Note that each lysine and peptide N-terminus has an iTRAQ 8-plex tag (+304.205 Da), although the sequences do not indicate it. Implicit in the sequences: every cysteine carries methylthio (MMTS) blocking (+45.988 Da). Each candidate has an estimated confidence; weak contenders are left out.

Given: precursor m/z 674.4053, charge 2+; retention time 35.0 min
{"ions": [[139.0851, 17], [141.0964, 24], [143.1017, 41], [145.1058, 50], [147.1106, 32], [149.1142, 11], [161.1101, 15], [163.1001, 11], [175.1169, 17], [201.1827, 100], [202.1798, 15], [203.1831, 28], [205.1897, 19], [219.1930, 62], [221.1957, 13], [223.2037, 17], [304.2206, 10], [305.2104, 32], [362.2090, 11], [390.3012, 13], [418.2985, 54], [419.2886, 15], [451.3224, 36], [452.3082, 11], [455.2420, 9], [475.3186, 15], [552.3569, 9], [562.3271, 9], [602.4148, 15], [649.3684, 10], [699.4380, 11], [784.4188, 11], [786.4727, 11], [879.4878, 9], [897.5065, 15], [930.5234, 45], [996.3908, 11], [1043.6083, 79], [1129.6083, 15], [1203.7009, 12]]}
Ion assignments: 390.3012 (a1) | 418.2985 (b1) | 451.3224 (y1) | 475.3186 (b2) | 552.3569 (y2) | 699.4380 (y3) | 786.4727 (y4) | 879.4878 (b6-H2O) | 897.5065 (b6) | 930.5234 (y6)
Potential peptides:
1. LGSSFTK [near certain]
Mods: only the fixed ones | Share of listed intensity explained: 23% | Bonds covered: 6 of 6 | Species: Homo sapiens | Observed mass: 1346.796 Da | Order taken from the database: none

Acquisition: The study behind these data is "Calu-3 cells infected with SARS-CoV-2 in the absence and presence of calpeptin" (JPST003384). The biological material was derived from Homo sapiens. Experimental condition: strain: Calu-3; material: cells. The protease used was trypsin. Instrument used: TripleTOF 5600.